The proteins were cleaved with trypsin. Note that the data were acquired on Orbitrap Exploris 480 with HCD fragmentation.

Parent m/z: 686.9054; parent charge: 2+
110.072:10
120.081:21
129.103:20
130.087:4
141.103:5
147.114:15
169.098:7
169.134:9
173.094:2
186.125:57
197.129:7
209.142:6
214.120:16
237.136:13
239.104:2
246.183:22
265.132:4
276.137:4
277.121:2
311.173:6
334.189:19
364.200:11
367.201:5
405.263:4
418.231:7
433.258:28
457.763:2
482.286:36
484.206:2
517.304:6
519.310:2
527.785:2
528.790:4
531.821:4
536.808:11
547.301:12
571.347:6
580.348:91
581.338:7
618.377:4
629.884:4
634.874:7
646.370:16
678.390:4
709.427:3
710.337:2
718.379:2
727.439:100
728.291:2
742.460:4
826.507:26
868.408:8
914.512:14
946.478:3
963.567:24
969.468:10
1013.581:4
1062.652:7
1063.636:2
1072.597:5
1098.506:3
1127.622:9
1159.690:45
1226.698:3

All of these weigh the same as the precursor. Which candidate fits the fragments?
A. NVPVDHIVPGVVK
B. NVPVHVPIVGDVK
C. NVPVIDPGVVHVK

B = NVPVHVPIVGDVK.

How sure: almost certain, 99%
Peak annotations: 110.072 is imm(H), 129.103 is y1-H2O, 130.087 is y1-NH3, 147.114 is y1, 169.134 is int(VP-CO), 186.125 is a2, 197.129 is int(VP), 209.142 is int(VH-CO), 214.120 is b2, 237.136 is int(VH), 246.183 is y2, 311.173 is b3, 334.189 is int(PVH), 418.231 is y4, 433.258 is int(VPVH), 482.286 is y9(2+), 517.304 is y5, 519.310 is a5, 531.821 is y10(2+), 547.301 is b5, 571.347 is y11-H2O(2+), 580.348 is y11(2+), 618.377 is a6, 629.884 is y12(2+), 646.370 is b6, 678.390 is parent-NH3(2+), 709.427 is y7-H2O, 727.439 is y7, 826.507 is y8, 963.567 is y9, 1127.622 is b11, 1159.690 is y11, 1226.698 is b12